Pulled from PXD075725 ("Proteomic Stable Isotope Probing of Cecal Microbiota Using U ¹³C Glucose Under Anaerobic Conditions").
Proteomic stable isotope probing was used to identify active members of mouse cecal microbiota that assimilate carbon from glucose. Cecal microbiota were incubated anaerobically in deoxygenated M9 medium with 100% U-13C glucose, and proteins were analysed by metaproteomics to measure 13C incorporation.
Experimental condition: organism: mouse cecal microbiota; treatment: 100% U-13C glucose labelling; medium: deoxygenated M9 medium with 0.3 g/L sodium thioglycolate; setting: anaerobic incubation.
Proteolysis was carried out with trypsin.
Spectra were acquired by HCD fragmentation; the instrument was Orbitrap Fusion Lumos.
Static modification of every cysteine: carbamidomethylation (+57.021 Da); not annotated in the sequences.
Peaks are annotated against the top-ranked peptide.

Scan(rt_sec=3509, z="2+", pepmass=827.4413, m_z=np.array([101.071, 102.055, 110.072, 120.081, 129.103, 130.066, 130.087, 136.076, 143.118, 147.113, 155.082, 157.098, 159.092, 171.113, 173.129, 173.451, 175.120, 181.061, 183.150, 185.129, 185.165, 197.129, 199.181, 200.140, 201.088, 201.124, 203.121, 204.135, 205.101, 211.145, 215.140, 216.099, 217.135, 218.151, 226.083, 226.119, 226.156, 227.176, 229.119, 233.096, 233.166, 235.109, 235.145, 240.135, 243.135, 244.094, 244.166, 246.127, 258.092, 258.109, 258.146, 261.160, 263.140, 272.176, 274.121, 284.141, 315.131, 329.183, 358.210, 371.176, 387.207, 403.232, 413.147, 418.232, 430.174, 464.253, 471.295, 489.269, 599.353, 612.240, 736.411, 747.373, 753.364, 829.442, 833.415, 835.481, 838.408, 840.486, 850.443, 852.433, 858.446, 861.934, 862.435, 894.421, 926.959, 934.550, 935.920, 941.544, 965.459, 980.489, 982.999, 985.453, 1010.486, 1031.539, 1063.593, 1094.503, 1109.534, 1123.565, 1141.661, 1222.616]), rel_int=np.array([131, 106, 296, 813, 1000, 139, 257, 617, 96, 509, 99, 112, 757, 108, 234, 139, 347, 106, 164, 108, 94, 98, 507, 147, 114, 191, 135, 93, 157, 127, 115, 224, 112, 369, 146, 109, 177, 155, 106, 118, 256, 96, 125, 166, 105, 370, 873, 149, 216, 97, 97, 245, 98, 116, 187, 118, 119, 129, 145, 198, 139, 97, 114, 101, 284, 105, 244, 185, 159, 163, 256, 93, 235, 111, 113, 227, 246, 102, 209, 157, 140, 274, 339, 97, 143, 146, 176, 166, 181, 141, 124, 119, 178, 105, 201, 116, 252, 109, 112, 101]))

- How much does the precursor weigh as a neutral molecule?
  Taking the proton mass 1.00728 off the m/z and then multiplying by 2 gives 1652.868 Da.

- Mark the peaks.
  147.113 (y1 +K), 244.166 (y2 +P), 358.210 (y3 +N), 471.295 (y4 +L), 599.353 (y5 +Q), 736.411 (y6 +H), 835.481 (y7 +V), 934.550 (y8 +V), 1063.593 (y9 +E), 171.113 (b2 +LG), 129.103 (y1-H2O), 130.087 (y1-NH3), 226.156 (y2-H2O), 387.207 (b4-H2O), 143.118 (a2), 101.071 (imm Q), 102.055 (imm E), 110.072 (imm H), 120.081 (imm F), 159.092 (imm W)

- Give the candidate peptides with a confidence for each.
  LGFSWEVVHQLNPK
Match confidence: 95%
Next best: none found

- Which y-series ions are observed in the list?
  y1, y2, y3, y4, y5, y6, y7, y8 and y9.